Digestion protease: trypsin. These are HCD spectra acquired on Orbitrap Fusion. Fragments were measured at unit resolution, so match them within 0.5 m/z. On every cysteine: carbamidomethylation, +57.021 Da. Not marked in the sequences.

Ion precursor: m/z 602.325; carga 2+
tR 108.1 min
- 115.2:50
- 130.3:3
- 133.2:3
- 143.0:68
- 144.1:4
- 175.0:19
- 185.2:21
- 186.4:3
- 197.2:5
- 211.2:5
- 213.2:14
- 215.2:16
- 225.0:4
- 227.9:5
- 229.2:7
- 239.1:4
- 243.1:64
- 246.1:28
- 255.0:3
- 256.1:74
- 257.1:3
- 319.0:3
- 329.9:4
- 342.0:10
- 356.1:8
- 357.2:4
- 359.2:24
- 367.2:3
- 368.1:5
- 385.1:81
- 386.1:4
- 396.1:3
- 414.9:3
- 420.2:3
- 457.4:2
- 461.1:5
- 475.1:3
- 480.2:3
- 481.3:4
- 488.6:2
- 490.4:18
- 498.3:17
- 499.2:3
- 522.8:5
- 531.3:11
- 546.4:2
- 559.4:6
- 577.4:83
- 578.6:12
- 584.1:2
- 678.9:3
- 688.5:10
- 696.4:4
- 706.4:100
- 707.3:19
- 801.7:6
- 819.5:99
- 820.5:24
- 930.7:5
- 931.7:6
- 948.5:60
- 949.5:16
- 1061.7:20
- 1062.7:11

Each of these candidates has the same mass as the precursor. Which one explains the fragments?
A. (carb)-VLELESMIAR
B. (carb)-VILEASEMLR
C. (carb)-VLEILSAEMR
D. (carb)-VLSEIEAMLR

(carb)-VLELESMIAR, candidate A. b and y ions that find a matching peak: 15 for A, 9 for B, 11 for C and 9 for D.

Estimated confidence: strong
Peak assignments:
- 115.2: a1
- 143.0: b1
- 175.0: y1
- 229.2: y2-NH3
- 246.1: y2
- 256.1: b2
- 359.2: y3
- 367.2: b3-H2O
- 385.1: b3
- 386.1: b3 13C
- 480.2: b4-H2O
- 490.4: y4
- 498.3: b4
- 499.2: b4 13C
- 531.3: y9++
- 559.4: y5-H2O
- 577.4: y5
- 688.5: y6-H2O
- 696.4: b6-H2O
- 706.4: y6
- 707.3: y6 13C
- 819.5: y7
- 820.5: y7 13C
- 948.5: y8
- 949.5: y8 13C
- 1061.7: y9
- 1062.7: y9 13C